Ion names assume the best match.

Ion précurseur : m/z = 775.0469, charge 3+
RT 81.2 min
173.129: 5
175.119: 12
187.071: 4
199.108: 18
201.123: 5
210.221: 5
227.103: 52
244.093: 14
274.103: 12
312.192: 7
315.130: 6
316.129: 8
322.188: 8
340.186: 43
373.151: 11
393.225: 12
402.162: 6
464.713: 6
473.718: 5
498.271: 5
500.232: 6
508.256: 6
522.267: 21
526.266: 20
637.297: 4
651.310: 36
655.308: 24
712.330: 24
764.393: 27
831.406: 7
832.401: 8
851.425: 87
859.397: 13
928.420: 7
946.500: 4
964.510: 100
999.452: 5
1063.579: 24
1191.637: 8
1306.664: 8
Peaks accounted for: 175.12 = y1 +R; 322.19 = y2 +F; 393.23 = y3 +A; 522.27 = y4 +E; 651.31 = y5 +E; 764.39 = y6 +L; 851.43 = y7 +S; 964.51 = y8 +L; 1063.58 = y9 +V; 1191.64 = y10 +Q; 1306.66 = y11 +D; 227.10 = b2 +[Delta:H(2)C(2)]-EA; 340.19 = b3 +L; 526.27 = b4 +W; 655.31 = b5 +E; 712.33 = b6 +G; 859.40 = b7 +F; 946.50 = y8-H2O; 508.26 = b4-H2O; 637.30 = b5-H2O; 928.42 = b8-H2O; 999.45 = b9-H2O; 199.11 = a2; 312.19 = a3; 498.27 = a4; 831.41 = a7; 173.13 = int LS-CO; 187.07 = int EG; 201.12 = int LS; 244.09 = int DQ; 274.10 = int SAD; 315.13 = int ADQ; 316.13 = int WE; 373.15 = int WEG; 402.16 = int SADQ
Plausible peptides:
- [Delta:H(2)C(2)]-EALWEGFSADQVLSLEEAFR: 90%
Monoisotopic mass: 2322.1168 Da
Error: +0.9 ppm
Explained intensity: 95%
Bonds covered: 17 of 19
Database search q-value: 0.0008
Source protein: DUF1488 domain-containing protein (H16_A1365, Q0KBX0)
Protein positions: 36-55
Neutral mass: 2322.119 Da
Order not fixed by the main ion series: E1-A2, S8-A9

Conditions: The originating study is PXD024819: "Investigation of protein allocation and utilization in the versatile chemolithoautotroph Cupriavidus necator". Material from Cupriavidus necator H16 was analysed. Sample conditions: strain: H16 (DSM 428); genome: GCA_000009285.2; material: whole cells; setting: chemostat steady state; medium: minimal medium, ammonium limitation (fructose carbon source); dilution rate: 0.20 per hour. The proteins had been digested by trypsin. Note that the data were acquired on Q Exactive HF with HCD fragmentation.